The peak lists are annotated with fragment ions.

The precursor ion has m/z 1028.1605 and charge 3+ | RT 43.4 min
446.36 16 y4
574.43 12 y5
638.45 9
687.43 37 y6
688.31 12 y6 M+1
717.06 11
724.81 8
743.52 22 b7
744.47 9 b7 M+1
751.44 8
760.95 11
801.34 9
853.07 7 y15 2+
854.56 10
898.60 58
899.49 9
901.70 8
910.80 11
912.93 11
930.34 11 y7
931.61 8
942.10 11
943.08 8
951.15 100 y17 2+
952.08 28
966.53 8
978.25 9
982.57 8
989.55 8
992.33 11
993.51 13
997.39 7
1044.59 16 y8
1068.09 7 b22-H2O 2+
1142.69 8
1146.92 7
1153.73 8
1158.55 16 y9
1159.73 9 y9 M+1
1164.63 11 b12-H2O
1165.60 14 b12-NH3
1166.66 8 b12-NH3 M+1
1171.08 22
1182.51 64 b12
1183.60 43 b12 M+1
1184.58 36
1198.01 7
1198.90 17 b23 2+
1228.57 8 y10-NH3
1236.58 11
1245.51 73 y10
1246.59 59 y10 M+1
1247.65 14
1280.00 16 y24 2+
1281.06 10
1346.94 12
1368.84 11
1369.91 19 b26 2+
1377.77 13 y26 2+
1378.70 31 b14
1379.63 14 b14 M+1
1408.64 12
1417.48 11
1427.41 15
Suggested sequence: TVQPVAM(ox)GPDGLPVDASSVSNNY(ph)IQTLGR
Estimated probability: 90%
Formula: C128H209N36O48PS | Calculated mass: 3081.4478 Da | Cleavages seen: 13 of 28 | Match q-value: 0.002 | From protein: Catenin delta-1 (CTNND1, O60716) | Taxon: Homo sapiens | Observed mass: 3081.460 Da

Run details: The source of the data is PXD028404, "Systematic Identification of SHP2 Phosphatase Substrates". Sampled organism(s): Homo sapiens. Sample conditions: strain: HEK293 SHP2 knockout; material: cells; genotype: SHP2 C459S/D425A substrate-trapping mutant; treatment: EGF; extract: SHP2 substrate-trap immunoprecipitation, PolyMAC phosphopeptide enrichment. Protein cleavage by trypsin. Fragmentation was carried out by CID, with LTQ Orbitrap Velos as the instrument. The fragment scans are low resolution (about ±0.5 m/z).